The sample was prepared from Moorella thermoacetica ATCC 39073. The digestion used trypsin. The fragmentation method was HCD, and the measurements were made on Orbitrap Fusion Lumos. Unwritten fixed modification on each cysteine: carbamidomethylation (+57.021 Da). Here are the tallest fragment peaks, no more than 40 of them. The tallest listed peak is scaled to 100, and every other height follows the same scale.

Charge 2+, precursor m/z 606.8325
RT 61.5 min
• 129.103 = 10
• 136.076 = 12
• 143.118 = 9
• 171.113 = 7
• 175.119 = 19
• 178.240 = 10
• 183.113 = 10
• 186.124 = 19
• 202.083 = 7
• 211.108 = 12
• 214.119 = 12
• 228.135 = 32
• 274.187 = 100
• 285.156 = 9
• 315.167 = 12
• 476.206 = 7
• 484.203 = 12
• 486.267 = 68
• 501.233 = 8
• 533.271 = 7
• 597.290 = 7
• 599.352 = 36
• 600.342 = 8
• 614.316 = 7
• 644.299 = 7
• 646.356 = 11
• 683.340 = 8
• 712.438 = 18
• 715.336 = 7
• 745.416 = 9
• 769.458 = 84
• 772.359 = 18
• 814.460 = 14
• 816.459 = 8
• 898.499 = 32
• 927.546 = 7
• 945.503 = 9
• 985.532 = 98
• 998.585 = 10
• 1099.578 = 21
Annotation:
m/z 143.118: int. GL-CO
m/z 171.113: int. GL
m/z 175.119: y1
m/z 202.083: int. NS
m/z 211.108: b2-NH3
m/z 228.135: b2
m/z 274.187: y2
m/z 315.167: b3
m/z 484.203: b5-NH3
m/z 486.267: y4
m/z 501.233: b5
m/z 597.290: b6-NH3
m/z 599.352: y5
m/z 614.316: b6
m/z 712.438: y6
m/z 769.458: y7
m/z 898.499: y8
m/z 985.532: y9
m/z 1099.578: y10
Likeliest peptide: INSEGLIPDVR (99%)
PTMs: none; Elemental formula: C52H89N15O18; Precursor error: -0.5 ppm; Explained intensity: 74%; Backbone bonds with an ion: 9 of 10; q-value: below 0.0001; Stretches of unproven order: P8-D9
Looks chimeric with: RDDGSLAGVEAVIDKDR/3 at m/z 605.98, with y4 533.271, b6 644.299, y5 646.356, b7 715.336, b8 772.359, y7 816.459, y8 945.503